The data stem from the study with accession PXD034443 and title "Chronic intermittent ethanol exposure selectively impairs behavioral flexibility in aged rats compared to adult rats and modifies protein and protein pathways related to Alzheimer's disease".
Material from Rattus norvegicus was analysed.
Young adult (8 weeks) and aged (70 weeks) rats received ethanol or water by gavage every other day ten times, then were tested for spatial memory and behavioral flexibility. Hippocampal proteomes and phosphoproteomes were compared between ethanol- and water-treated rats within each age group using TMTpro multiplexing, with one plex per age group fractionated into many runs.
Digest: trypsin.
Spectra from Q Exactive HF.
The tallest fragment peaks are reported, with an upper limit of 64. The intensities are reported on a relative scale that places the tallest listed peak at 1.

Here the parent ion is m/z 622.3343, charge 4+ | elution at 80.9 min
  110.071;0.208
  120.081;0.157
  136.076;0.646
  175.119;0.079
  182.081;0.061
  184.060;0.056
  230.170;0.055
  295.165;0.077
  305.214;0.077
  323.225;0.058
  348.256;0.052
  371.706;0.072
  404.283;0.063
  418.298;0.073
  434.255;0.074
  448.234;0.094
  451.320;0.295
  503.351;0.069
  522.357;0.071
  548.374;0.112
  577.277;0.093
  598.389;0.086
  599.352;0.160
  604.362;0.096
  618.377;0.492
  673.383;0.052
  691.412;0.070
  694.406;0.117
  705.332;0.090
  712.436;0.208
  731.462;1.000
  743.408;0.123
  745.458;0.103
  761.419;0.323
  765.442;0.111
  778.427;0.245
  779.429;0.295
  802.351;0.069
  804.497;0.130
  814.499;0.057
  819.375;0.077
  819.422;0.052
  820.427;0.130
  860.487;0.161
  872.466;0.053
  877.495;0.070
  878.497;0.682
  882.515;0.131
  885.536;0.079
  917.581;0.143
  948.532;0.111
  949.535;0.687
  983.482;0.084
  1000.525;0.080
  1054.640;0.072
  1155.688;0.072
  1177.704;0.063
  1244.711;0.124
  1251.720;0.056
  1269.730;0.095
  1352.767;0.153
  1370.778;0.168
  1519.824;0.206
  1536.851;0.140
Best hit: [+304.2071]-LMAALLHTNTPSINQELC[+57.0215]R
Probability: 0.99
Modified residues: a TMTpro tag on the N-terminus and carbamidomethylation on C18
Chemical formula: C100[13C]7H181N29[15N]2O32S2
Calculated mass: 2485.3106 Da
Share of listed intensity explained: 19%
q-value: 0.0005
From protein: Protein phosphatase 6, regulatory subunit 2 (Ppp6r2, A0A0G2JV49)
Position in protein: 349-367
Organism: Rattus norvegicus
Precursor neutral mass: 2485.308 Da
Peak labels: {"immonium H": 110.071, "y1+": 175.119, "tag ion": 305.214, "b1+": 418.298, "y3+": 448.234, "y4+": 577.277, "b4+": 691.412, "y5+": 705.332, "y6-NH3+": 802.351, "b5+": 804.497, "y6+": 819.375, "b6+": 917.581, "b7+": 1054.640, "b8+": 1155.688, "b9-H2O+": 1251.720, "b9+": 1269.730, "b10-H2O+": 1352.767, "b10+": 1370.778, "b12-H2O+": 1536.851}